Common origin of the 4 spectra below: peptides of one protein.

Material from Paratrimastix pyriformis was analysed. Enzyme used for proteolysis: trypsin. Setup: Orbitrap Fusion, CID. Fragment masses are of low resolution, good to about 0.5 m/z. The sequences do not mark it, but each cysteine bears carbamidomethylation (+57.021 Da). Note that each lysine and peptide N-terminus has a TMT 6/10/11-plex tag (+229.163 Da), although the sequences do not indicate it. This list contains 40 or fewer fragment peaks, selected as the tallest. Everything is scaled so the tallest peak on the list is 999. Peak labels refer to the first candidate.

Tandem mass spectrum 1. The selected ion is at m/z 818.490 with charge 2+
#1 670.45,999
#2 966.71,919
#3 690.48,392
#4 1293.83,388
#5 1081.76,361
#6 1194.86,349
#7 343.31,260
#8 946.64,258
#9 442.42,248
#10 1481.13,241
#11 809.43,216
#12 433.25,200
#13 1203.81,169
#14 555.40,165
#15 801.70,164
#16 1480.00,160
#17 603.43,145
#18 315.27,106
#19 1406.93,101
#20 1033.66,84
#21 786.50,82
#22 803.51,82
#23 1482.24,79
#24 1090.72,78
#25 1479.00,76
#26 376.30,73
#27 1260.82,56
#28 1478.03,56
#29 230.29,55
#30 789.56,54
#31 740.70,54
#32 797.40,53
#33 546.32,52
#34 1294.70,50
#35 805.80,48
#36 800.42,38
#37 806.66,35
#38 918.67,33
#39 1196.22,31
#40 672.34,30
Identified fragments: a1 = 315.27; b1 = 343.31; y1 = 376.30; y2 = 433.25; b2 = 442.42; y3 = 546.32; b3 = 555.40; y4 = 603.43; b4 = 670.45; y5 = 690.48; a5 = 789.56; parent-H2O++ = 809.43; a6 = 918.67; b6 = 946.64; y7 = 966.71; b7 = 1033.66; y8 = 1081.76; b8 = 1090.72; y9 = 1194.86; b9 = 1203.81; b10 = 1260.82; y10 = 1293.83; y10 M+1 = 1294.70
Proposed peptide: IVLDFESGLGK (99%)

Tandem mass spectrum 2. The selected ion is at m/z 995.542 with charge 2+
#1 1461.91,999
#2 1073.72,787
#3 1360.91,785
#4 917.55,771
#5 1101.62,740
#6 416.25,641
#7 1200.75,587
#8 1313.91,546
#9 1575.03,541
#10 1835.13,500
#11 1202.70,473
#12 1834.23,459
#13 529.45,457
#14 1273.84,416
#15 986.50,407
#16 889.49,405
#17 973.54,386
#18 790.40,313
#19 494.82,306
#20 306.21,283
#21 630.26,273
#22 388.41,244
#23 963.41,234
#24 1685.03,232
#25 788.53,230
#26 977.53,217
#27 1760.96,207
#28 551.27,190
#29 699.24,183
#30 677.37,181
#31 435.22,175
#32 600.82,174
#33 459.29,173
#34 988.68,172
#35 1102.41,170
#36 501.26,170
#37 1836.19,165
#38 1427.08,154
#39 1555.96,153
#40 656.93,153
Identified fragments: y2 = 306.21; a2 = 388.41; b2 = 416.25; y3 = 435.22; a3 = 501.26; b3 = 529.45; b4 = 630.26; y5 = 677.37; b5-H2O = 699.24; b6 = 788.53; y6 = 790.40; y7 = 889.49; b7 = 917.55; parent-H2O++ = 986.50; b8 = 988.68; y9 = 1073.72; b9 = 1101.62; b10 = 1200.75; y10 = 1202.70; y11 = 1273.84; b11 = 1313.91; y12 = 1360.91; b12 = 1427.08; y13 = 1461.91; b13 = 1555.96; y14 = 1575.03; b14 = 1685.03
Proposed peptide: GEITSAEALVLLEEMR (99%)

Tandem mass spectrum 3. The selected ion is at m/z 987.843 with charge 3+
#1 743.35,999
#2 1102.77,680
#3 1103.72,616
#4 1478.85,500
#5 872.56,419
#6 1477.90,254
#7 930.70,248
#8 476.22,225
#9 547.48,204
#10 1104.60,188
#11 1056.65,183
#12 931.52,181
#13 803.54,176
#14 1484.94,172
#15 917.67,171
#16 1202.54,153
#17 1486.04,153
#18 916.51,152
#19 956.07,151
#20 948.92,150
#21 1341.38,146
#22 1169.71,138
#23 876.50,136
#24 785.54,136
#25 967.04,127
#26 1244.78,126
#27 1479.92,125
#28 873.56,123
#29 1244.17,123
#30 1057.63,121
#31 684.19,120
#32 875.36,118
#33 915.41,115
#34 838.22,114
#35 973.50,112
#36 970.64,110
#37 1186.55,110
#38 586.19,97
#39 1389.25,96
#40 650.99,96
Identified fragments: y5 = 547.48; y12++ = 650.99; y14++ = 743.35; y7 = 785.54; b5 = 803.54; y8 = 872.56; y8 M+1 = 873.56; b6 = 916.51; y17++ = 930.70; y10 = 1056.65; y10 M+1 = 1057.63; b8 = 1102.77; y11 = 1169.71; b11 = 1477.90; y14 = 1484.94; y14 M+1 = 1486.04
Proposed peptide: AQLNFLGEPYDPSMLAISTHAPFGR (99%)

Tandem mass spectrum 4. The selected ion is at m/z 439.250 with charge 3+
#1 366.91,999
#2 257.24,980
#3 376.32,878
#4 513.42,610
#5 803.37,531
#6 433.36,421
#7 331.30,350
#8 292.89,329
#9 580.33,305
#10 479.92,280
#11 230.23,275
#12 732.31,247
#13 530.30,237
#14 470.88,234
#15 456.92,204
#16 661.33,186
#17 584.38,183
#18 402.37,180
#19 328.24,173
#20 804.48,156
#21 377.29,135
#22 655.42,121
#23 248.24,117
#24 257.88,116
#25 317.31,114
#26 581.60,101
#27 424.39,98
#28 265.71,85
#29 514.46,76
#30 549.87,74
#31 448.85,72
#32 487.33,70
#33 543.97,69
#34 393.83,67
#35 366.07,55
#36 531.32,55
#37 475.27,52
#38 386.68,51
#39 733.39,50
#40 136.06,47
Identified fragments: immonium Y = 136.06; y2++ = 257.24; b2++ = 265.71; y3++ = 292.89; y6+++ = 317.31; y4++ = 328.24; b3++ = 331.30; b4++ = 366.91; y1 = 376.32; y1 M+1 = 377.29; b5++ = 402.37; parent-H2O+++ = 433.36; b6++ = 470.88; y6++ = 475.27; y2 = 513.42; y2 M+1 = 514.46; b2 = 530.30; b2 M+1 = 531.32; y3 = 584.38; y4 = 655.42; b3 = 661.33; b4 = 732.31; b4 M+1 = 733.39; b5 = 803.37; b5 M+1 = 804.48
Proposed peptide: HYMAAHK (99%)

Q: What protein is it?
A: 4-hydroxyphenylacetate decarboxylase-activating enzyme fusion protein (PAPYR_2001, A0ABQ8UUK9).

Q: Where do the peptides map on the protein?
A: HYMAAHK (16-22), IVLDFESGLGK (180-190), GEITSAEALVLLEEMR (318-333), AQLNFLGEPYDPSMLAISTHAPFGR (642-666).

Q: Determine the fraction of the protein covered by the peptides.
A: The peptides include 59 of the 1169 residues of the protein (5%).